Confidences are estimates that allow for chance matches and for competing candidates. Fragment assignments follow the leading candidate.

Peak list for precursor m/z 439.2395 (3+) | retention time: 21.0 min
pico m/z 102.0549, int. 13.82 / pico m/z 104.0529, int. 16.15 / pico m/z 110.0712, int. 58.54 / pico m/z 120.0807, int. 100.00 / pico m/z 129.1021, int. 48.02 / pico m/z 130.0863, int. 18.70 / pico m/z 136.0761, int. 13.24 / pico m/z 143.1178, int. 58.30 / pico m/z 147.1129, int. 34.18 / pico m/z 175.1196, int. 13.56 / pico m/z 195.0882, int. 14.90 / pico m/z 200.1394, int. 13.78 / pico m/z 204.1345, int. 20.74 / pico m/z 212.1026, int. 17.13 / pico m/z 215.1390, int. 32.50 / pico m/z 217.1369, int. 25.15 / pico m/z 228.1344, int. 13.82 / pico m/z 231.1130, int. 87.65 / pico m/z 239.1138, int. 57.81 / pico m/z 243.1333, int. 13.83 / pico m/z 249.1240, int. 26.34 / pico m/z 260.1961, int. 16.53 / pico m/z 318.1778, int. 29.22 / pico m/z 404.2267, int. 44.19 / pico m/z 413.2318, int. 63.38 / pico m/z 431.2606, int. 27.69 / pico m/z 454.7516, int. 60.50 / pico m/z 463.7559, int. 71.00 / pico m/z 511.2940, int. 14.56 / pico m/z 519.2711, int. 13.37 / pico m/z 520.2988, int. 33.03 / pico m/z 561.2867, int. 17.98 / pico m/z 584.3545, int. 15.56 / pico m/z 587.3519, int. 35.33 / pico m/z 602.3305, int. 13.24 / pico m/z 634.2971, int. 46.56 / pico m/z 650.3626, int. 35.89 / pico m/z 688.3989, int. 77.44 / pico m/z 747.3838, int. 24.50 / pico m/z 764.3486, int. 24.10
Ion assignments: 102.0549 = a1; 110.0712 = H immonium; 120.0807 = F immonium; 129.1021 = y1-18; 130.0863 = y1-17; 147.1129 = y1; 200.1394 = int. LN-28; 204.1345 = y2; 215.1390 = int. IT; 228.1344 = int. LN; 239.1138 = int. TH; 249.1240 = a2; 318.1778 = y3; 404.2267 = y8-18^2; 413.2318 = y8^2; 431.2606 = y4; 454.7516 = y9-18^2; 463.7559 = y9^2; 511.2940 = y10-18^2; 520.2988 = y10^2; 587.3519 = y6; 688.3989 = y7
Peptide: EFITHTGVLNGK
ID confidence: firm
Formula: C59H94N16O18; Calculated monoisotopic mass: 1314.6932 Da; Precursor mass error: +2.6 ppm; Matched intensity: 66%; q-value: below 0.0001; Taxon: Cellulophaga lytica; Measured neutral mass: 1314.697 Da; Order not shown by the fragments: E1-F2, G7-V8

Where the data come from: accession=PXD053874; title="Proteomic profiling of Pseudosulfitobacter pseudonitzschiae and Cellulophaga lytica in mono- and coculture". Organisms in this study: Cellulophaga lytica and Pseudosulfitobacter pseudonitzschiae. Experimental condition: material: cells from agar colonies; medium: RMAR agar (1.2% agar). Cleavage enzyme: trypsin. Instrument: Orbitrap Exploris 480; fragmentation: HCD.